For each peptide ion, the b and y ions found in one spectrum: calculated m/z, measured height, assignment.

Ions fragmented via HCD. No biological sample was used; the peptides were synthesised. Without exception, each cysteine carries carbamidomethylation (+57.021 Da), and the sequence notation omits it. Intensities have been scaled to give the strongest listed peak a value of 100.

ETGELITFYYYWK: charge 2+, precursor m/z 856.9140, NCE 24
147.113,5% y1
231.098,5% b2
288.119,6% b3
333.192,10% y2
417.162,13% b4
485.229,3% y6²⁺
496.255,13% y3
530.246,16% b5
643.330,12% b6
659.319,13% y4
744.377,3% b7
822.382,19% y5
891.446,1% b8
969.451,27% y6
1054.509,2% b9
1070.498,100% y7
1183.582,48% y8
1296.666,23% y9
1425.709,2% y10
1482.730,8% y11

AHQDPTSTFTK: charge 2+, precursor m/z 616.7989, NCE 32
147.113,9% y1
209.103,100% b2
248.160,14% y2
325.648,2% b6²⁺
337.162,18% b3
395.229,6% y3
452.189,18% b4
496.277,5% y4
581.280,30% y10²⁺
583.309,5% y5
650.289,1% b6
684.356,2% y6
781.409,50% y7
838.369,3% b8
896.436,21% y8
985.437,3% b9
1024.495,37% y9
1086.485,2% b10

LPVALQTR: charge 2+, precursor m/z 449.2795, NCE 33
175.119,3% y1
211.144,12% b2
276.167,3% y2
310.213,1% b3
381.250,3% b4
392.737,35% y7²⁺
404.225,8% y3
517.309,18% y4
588.346,100% y5
687.415,68% y6
784.468,27% y7

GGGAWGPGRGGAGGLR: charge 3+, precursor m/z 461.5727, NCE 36
115.050,8% b2
172.072,28% b3
175.119,19% y1
243.109,7% b4
372.217,1% y8²⁺
400.728,3% y9²⁺
402.246,3% y4
429.188,3% b5
449.254,32% y10²⁺
473.283,2% y5
477.765,100% y11²⁺
530.305,3% y6
570.805,62% y12²⁺
587.326,21% y7
606.323,6% y13²⁺
634.834,6% y14²⁺
853.406,2% b10

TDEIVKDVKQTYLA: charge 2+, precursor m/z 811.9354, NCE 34
203.139,12% y2
217.082,55% b2
346.124,100% b3
366.202,2% y3
459.209,32% b4
533.301,1% y9²⁺
558.277,9% b5
578.814,2% b10²⁺
629.338,3% b11²⁺
703.898,2% y12²⁺
710.870,3% b12²⁺
723.404,5% y6
801.399,13% b7
822.472,4% y7
900.467,12% b8
937.499,3% y8
1028.562,4% b9
1065.594,7% y9
1164.662,5% y10
1257.668,3% b11

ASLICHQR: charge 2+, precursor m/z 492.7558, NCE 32
159.076,11% b2
175.119,14% y1
272.160,10% b3
300.637,12% y4²⁺
303.178,14% y2
357.179,22% y5²⁺
385.245,3% b4
413.721,25% y6²⁺
440.236,27% y3
457.237,20% y7²⁺
600.267,100% y4
713.351,57% y5
826.435,21% y6
913.467,5% y7

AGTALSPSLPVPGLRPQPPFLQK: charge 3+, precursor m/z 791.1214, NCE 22
230.114,2% b3
301.151,7% b4
414.235,16% b5
501.267,20% b6
689.404,3% y12²⁺
787.464,20% y14²⁺
798.436,4% b9
844.006,2% y15²⁺
887.522,4% y16²⁺
936.049,100% y17²⁺
979.565,59% y18²⁺
1036.107,13% y19²⁺

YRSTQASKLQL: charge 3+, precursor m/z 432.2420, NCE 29
132.102,53% y1
204.106,1% b3²⁺
254.629,9% b4²⁺
260.160,16% y2
294.689,1% y5²⁺
318.659,28% b5²⁺
320.172,30% b2
354.177,5% b6²⁺
373.245,12% y3
397.693,3% b7²⁺
407.204,19% b3
461.741,3% b8²⁺
501.340,19% y4
508.251,100% b4
518.283,23% b9²⁺
566.328,3% y10²⁺
582.312,13% b10²⁺
588.372,70% y5
636.310,61% b5
659.409,68% y6
707.347,18% b6
794.379,17% b7
922.474,4% b8

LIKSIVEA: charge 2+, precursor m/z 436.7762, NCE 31
219.098,35% y2
227.175,38% b2
318.166,8% y3
355.270,23% b3
392.252,8% b7²⁺
442.302,46% b4
555.386,62% b5
646.377,100% y6
654.455,62% b6
759.461,19% y7
783.497,8% b7

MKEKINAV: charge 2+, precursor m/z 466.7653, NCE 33
118.086,59% y1
189.123,27% y2
260.143,19% b2
303.166,12% y3
389.185,27% b3
401.245,29% y7²⁺
408.226,21% b7²⁺
416.250,14% y4
544.345,21% y5
673.388,100% y6
801.483,85% y7
815.444,28% b7

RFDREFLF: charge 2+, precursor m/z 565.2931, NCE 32
166.086,100% y1
279.170,23% y2
288.156,26% b4²⁺
304.177,6% b2
352.677,39% b5²⁺
419.204,52% b3
426.212,39% b6²⁺
482.754,57% b7²⁺
711.382,49% y5
826.409,22% y6
973.478,43% y7

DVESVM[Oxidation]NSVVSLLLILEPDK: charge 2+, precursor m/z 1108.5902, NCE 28
147.113,10% y1
215.103,20% b2
262.140,5% y2
344.145,20% b3
359.193,100% y3
431.177,25% b4
488.235,50% y4
530.246,20% b5
601.319,70% y5
677.281,10% b6
714.403,40% y6
827.487,30% y7
878.356,10% b8
940.571,25% y8
1140.688,55% y10
1239.756,75% y11
1338.824,35% y12
1425.856,30% y13
1539.899,20% y14

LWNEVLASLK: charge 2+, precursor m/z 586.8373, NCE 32
147.113,6% y1
260.197,5% y2
300.171,38% b2
347.229,18% y3
414.214,5% b3
418.266,21% y4
530.295,2% y9²⁺
531.350,26% y5
543.256,3% b4
630.419,21% y6
642.325,1% b5
759.461,20% y7
873.504,100% y8
1059.583,14% y9